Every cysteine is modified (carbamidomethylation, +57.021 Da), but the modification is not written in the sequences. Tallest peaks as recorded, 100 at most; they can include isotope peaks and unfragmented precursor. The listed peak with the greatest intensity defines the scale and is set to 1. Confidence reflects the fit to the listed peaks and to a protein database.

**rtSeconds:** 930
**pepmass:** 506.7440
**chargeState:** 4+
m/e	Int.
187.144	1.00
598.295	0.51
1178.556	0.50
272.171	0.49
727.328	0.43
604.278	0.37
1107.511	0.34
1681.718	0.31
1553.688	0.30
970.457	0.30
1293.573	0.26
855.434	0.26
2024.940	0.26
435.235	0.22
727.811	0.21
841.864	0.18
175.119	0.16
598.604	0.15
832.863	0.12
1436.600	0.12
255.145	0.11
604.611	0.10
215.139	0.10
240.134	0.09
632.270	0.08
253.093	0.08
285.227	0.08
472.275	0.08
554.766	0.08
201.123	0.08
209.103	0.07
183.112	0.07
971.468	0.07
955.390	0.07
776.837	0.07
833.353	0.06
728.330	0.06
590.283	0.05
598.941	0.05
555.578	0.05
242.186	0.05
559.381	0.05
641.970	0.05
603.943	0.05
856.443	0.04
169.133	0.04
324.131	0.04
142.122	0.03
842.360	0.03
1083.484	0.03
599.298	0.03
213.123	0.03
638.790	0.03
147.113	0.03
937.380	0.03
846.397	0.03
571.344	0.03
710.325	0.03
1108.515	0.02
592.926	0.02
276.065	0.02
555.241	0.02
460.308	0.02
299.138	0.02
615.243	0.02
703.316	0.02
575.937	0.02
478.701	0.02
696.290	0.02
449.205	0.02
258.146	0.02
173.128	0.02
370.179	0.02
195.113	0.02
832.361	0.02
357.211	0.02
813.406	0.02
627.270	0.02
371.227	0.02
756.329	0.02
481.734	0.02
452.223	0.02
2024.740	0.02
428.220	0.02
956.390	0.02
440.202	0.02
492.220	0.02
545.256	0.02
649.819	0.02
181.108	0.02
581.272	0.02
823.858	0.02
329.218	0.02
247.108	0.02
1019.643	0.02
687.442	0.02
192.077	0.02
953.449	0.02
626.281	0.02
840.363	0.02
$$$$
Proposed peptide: TLKEVCDAHDKEYYPR 99%
Mods: only the fixed ones | Calculated mass: 2022.9469 Da | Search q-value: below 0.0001 | Protein: coproporphyrinogen oxidase (SMACR_02306, A0A8S8ZYG4) | Position in protein: 253-268
Marked peaks: 175.12 y1, 272.17 y2, 435.24 y3, 598.30 y4, 727.33 y5, 855.43 y6, 428.22 y6 2+, 970.46 y7, 1107.51 y8, 1178.56 y9, 1293.57 y10, 776.84 y12 2+, 1681.72 y13, 603.94 y14 3+, 215.14 b2, 472.28 b4, 571.34 b5, 846.40 b7, 255.15 y2-NH3, 581.27 y4-NH3, 545.26 y8-H2O 2+, 638.79 y10-NH3 2+, 1436.60 y11-NH3, 832.36 y13-H2O 2+, 832.86 y13-NH3 2+, 187.14 a2, 181.11 int AH-CO, 209.10 int AH, 240.13 int KE-H2O, 242.19 int LK, 253.09 int HD, 258.15 int KE, 276.07 int CD, 324.13 int DAH, 357.21 int KEV, 371.23 int LKE, 452.22 int AHDK, 599.30 y4 isotope, 728.33 y5 isotope, 856.44 y6 isotope, 971.47 y7 isotope, 1108.52 y8 isotope

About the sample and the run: Source organism: Sordaria macrospora. Sample conditions: strain: R19027 (wild type); genotype: wild type; genome: PRJNA391581; material: mycelium; time: 7 days; medium: BMM liquid medium; method: trypsin digestion, pH 8. Protein digestion was performed with trypsin.